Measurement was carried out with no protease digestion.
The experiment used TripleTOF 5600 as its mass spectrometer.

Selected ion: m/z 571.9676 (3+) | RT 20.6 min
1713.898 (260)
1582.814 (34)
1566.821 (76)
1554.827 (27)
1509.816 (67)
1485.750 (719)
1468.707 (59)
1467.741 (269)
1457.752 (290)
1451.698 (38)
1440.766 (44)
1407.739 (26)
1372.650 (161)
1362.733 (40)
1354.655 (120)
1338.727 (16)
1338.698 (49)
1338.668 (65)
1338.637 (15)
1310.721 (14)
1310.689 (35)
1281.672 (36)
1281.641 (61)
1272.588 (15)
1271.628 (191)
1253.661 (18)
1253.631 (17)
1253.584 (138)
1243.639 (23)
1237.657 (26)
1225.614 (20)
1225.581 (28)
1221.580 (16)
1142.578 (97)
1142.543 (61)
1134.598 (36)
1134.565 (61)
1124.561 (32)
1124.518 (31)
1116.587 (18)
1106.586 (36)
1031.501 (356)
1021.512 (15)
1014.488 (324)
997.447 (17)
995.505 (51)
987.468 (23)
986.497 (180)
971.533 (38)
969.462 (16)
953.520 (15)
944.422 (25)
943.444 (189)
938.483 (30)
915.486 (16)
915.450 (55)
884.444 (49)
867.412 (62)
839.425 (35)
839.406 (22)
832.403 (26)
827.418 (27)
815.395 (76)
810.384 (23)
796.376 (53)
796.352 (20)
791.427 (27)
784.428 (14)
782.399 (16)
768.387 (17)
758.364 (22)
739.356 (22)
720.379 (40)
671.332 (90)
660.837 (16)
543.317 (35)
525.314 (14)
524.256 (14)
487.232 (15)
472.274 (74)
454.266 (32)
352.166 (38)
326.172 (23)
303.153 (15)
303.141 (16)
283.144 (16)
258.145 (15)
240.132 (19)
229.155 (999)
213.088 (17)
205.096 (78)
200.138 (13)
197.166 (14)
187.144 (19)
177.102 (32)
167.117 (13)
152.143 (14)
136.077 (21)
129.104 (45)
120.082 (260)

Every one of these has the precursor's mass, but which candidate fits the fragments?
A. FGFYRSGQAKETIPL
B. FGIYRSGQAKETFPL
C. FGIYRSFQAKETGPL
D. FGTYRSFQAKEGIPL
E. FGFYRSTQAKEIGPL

FGFYRSGQAKETIPL, labeled A. Matched b and y ion counts: 16 for A, 8 for B, 6 for C, 8 for D and 11 for E.

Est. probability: 99%
Matched peaks: Imm-F 120.082; Imm-Y 136.077; a2 177.102; internal-AK 200.138; b2 205.096; y2 229.155; internal-KE 258.145; b3 352.166; internal-KETI 472.274; b5 671.332; b6 758.364; b7 815.395; a8 915.450; b8 943.444; b9-17 997.447; b9 1014.488; b10-18 1124.561; b10 1142.578; b11-18 1253.584; b11 1271.628; b12-18 1354.655; y12 1362.733; b12 1372.650; a13 1457.752; b13-18 1467.741; b13-17 1468.707; b13 1485.750; y13 1509.816; y14 1566.821; b14 1582.814; p 1713.898